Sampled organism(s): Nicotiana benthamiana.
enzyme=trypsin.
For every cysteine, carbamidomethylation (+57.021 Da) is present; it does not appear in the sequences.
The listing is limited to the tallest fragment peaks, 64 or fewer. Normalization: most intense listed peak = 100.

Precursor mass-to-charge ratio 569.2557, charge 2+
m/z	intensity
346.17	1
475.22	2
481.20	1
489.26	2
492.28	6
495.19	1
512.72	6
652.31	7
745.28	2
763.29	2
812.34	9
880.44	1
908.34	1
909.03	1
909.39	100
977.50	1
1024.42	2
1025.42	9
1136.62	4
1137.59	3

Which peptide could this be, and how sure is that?
IDPCCPTFK
Estimated probability: 0.99

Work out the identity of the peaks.
492.28 (y4), 652.31 (y5), 812.34 (y6), 909.39 (y7), 1024.42 (y8), 512.72 (y8++), 763.29 (internal-PCCPTF)